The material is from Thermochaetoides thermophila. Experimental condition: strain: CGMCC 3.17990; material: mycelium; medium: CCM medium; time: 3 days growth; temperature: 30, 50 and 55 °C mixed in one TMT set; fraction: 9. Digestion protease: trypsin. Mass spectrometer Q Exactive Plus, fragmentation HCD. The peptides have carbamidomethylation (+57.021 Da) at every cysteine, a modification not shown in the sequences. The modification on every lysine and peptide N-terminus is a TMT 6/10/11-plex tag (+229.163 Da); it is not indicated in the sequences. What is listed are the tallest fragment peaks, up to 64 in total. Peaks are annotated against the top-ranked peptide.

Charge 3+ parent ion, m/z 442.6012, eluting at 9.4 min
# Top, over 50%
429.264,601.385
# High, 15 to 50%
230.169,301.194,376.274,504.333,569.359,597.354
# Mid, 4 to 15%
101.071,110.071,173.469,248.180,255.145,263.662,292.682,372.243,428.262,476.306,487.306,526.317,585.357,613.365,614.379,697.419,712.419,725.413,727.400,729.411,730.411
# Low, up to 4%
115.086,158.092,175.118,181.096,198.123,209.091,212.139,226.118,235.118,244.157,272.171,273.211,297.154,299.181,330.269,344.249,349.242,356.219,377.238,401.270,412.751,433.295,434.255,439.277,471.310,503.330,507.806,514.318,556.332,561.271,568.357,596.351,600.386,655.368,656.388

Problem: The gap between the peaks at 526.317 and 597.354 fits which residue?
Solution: Gap: 71.037 | Match: alanine (A) | Residue mass: 71.037

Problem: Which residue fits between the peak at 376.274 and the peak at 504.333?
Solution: The step is 128.059; glutamine (Q) has residue mass 128.059 and matches it.

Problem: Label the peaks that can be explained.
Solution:
y1+	376.27
y2+	504.33
y3+	601.39
y3++	301.19
b2+	372.24
b3+	429.26
b4+	526.32
b5+	597.35
b6+	725.41
y2-NH3+	487.31
y2-NH3++	244.16
y3-NH3++	292.68
y4-NH3+	712.42
a1+	273.21
a2+	344.25
a3+	401.27
a5+	569.36
a6+	697.42
internal QP-CO	198.12
internal QP	226.12
internal PAQ	297.15
imm. Q	101.07
whole tag	230.17

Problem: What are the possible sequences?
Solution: AAGPAQPQK [0.99]

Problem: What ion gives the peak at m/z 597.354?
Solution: Identity of m/z 597.354: b5+ - the first 5 residues (AAGPA), charge 1+.

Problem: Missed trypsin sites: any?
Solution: None present.